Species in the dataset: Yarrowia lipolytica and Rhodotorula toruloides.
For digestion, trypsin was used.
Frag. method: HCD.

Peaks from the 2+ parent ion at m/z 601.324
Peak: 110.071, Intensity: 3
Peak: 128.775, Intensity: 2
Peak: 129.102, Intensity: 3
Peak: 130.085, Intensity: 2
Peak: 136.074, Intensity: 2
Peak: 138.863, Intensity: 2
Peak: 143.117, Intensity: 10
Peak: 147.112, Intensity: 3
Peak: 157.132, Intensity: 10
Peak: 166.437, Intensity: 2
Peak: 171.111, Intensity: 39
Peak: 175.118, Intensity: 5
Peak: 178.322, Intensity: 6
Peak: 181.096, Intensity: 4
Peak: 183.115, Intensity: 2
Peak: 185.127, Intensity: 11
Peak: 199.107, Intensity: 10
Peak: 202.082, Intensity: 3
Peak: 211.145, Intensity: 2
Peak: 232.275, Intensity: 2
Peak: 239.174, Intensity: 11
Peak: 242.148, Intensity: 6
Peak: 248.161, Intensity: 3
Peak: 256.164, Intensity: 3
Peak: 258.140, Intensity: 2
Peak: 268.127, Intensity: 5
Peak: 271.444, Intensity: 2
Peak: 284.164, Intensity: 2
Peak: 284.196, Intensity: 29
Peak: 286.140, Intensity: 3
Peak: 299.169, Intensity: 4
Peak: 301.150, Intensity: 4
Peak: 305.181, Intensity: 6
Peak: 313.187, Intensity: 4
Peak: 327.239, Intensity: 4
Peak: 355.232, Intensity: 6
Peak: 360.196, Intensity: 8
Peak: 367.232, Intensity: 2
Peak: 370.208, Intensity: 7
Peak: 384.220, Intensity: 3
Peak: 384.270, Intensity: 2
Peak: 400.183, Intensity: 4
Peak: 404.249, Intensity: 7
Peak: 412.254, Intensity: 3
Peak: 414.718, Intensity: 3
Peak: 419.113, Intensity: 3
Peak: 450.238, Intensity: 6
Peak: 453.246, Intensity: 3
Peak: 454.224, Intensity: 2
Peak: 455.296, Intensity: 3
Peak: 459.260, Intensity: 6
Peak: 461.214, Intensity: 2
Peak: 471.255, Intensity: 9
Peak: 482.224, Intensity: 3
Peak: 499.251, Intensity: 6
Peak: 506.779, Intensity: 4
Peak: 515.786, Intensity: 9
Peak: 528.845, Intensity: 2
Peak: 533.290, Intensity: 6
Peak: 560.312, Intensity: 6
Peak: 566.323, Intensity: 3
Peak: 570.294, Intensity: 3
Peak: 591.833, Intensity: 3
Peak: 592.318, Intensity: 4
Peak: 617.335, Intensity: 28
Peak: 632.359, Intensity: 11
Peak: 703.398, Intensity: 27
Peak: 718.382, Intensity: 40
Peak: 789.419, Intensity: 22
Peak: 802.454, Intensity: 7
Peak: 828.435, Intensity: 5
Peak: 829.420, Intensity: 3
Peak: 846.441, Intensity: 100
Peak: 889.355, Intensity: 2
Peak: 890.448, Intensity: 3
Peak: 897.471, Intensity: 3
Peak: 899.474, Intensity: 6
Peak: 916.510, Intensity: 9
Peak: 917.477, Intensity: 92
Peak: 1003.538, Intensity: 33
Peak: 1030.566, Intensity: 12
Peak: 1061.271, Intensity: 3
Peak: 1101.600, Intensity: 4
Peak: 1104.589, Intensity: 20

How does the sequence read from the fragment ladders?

A neutral mass of 1200.633 Da follows from the precursor at m/z 601.324 with charge 2+.

Take water plus a proton (19.018) as the start and read the y series from the C-terminus:
y1 147.112: +128.094 = K
y2 248.161: +101.049 = T
y3 305.181: +57.020 = G
y4 404.249: +99.068 = V
y5 533.290: +129.041 = E
y6 632.359: +99.069 = V
y7 703.398: +71.039 = A
y8 802.454: +99.056 = V
y9 916.510: +114.056 = N
y10 1003.538: +87.028 = S
y11 1104.589: +101.051 = T
From the last y ion up to MH+: 97.05 = P

We read the b series from the N-terminus, starting from a proton (1.007):
b2 199.107: +198.100 = a gap (could be P + T, in either order)
b3 286.140: +87.033 = S
b4 400.183: +114.043 = N
b5 499.251: +99.068 = V
b6 570.294: +71.043 = A
b ion 897.471: +327.177 = an unassigned stretch
Remainder from the last b ion to MH+ minus water: 286.16 = an unassigned stretch

The peptide comes out as PTSNVAVEVGTK, calculated mass 1200.635 Da.

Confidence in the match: almost certain
Annotation: a(2) (171.111) | y(10) (1003.538) | y(7) (703.398) | y(11) (1104.589) | y(6) (632.359) | b(2) (199.107) | a(5) (471.255) | y(9) (916.510) | y(8) (802.454) | y(4) (404.249) | y(9)-NH3 (899.474) | y(5) (533.290) | y(9)-NH3^2 (450.238) | b(5) (499.251) | y(3) (305.181) | b(3)-H2O (268.127) | b(4) (400.183) | p-H2O^2 (592.318) | internal SNV (301.150) | b(2)-H2O (181.096) | y(1) (147.112) | b(6) (570.294) | y(2) (248.161) | b(9) (897.471) | b(5)-NH3 (482.224) | y(1)-H2O (129.102) | b(3) (286.140) | a(3) (258.140) | y(1)-NH3 (130.085)